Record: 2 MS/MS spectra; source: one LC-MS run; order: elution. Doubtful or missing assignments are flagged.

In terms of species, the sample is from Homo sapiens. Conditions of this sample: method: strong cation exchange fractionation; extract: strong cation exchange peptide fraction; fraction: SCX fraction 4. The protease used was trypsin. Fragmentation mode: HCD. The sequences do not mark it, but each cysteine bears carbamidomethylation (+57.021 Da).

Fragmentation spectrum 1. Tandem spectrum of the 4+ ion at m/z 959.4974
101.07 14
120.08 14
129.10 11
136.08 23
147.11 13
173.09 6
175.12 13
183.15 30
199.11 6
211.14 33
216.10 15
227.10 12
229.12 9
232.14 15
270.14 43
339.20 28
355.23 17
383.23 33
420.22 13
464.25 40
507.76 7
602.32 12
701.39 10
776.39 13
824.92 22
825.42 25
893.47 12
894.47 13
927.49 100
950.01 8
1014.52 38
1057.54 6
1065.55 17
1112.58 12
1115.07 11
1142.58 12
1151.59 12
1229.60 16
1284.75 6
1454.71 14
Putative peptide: TAPLPPASQTTPLQMALN(+0.98)GKPAPPPQSQSPEVEQLGR, outside chance, 35% / TAPLPPASQTTPLQ(+0.98)MALNGKPAPPPQSQSPEVEQLGR, outside chance, 35% / TAPLPPASQTTPLQMALNGKPAPPPQSQSPEVEQLGR as its M+1 isotope, outside chance, 10%
Annotated peaks (best match): 175.12 y1+, 232.14 y2+, 602.32 y5+, 701.39 y6+, 927.49 y8+, 464.25 y8++, 1014.52 y9+, 507.76 y9++, 1142.58 y10+, 1229.60 y11+, 1454.71 y13+, 776.39 y14++, 824.92 y15++, 1151.59 y33+++, 173.09 b2+, 270.14 b3+, 383.23 b4+, 1065.55 b11+, 355.23 a4+, 183.15 int PL-CO, 199.11 int TP, 211.14 int PL, 216.10 int SQ, 227.10 int PE, 229.12 int LN(+0.98), 339.20 int PLQ, 420.22 int PPPQ, 101.07 Q immonium, 825.42 y15++ isotope

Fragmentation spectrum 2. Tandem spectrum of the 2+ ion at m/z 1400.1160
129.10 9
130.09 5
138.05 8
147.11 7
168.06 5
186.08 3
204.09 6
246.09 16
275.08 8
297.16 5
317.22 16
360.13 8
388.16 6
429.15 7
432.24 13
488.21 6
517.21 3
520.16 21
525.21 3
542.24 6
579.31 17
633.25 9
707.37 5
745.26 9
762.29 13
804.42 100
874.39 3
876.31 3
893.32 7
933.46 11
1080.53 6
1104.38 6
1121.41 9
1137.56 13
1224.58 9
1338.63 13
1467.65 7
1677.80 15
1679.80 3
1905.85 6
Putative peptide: NMNCIEMGGNPLENSGFEPGAFDGLK as its M+1 isotope, probable, 90%
Annotated peaks: 147.11 y1+, 317.22 y3+, 432.24 y4+, 579.31 y5+, 707.37 y7+, 804.42 y8+, 933.46 y9+, 1080.53 y10+, 1137.56 y11+, 1224.58 y12+, 1338.63 y13+, 1677.80 y16+, 246.09 b2+, 360.13 b3+, 520.16 b4+, 633.25 b5+, 762.29 b6+, 893.32 b7+, 1121.41 b10+, 129.10 y1-H2O+, 130.09 y1-NH3+, 745.26 b6-NH3+, 876.31 b7-NH3+, 1104.38 b10-NH3+, 275.08 int NC, 388.16 int NCI, 488.21 int PGAFD, 517.21 int NCIE